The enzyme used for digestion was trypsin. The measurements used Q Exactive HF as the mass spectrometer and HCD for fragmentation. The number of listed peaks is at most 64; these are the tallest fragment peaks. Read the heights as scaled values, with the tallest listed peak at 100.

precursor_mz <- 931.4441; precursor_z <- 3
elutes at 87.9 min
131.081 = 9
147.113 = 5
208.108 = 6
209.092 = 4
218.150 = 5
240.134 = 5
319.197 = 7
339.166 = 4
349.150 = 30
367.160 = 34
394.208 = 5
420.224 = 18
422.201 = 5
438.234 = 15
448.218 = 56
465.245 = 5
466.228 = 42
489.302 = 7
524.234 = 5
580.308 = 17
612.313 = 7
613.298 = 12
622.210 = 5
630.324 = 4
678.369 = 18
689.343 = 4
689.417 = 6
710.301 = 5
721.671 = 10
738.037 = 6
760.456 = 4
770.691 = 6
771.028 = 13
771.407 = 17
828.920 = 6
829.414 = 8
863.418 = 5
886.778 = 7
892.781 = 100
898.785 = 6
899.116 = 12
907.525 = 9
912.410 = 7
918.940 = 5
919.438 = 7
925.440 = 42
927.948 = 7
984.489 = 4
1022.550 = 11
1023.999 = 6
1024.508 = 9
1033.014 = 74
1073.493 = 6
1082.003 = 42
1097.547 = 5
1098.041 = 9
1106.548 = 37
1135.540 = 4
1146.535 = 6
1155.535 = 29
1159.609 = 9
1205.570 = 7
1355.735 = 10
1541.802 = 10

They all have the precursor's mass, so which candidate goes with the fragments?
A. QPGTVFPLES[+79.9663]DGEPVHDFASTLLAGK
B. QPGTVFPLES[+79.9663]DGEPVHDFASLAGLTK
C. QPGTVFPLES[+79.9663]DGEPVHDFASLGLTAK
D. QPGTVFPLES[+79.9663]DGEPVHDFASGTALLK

The answer is C.

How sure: 99%
Assigned peaks: 147.113 is y1, 208.108 is b2-H2O, 209.092 is b2-NH3, 218.150 is y2, 319.197 is y3, 367.160 is b4-NH3, 465.245 is b5-H2O, 466.228 is b5-NH3, 489.302 is y5, 580.308 is y11++, 612.313 is b6-H2O, 613.298 is b6-NH3, 622.210 is internal PLES[+79.9663]D, 630.324 is b6, 678.369 is y13++, 689.417 is y7, 760.456 is y8, 771.407 is y15++, 828.920 is y16++, 829.414 is y16++ isotope, 863.418 is y17-H3PO4++, 898.785 is prec-H3PO4+++, 899.116 is prec-H3PO4+++ isotope, 907.525 is y9, 912.410 is y17++, 925.440 is prec-H2O+++, 927.948 is y18-H3PO4++, 984.489 is y19-H3PO4++, 1022.550 is y10, 1033.014 is y20-H3PO4++, 1073.493 is y20-NH3++, 1082.003 is y20++, 1106.548 is y21-H3PO4++, 1146.535 is y21-H2O++, 1155.535 is y21++, 1159.609 is y11, 1355.735 is y13, 1541.802 is y15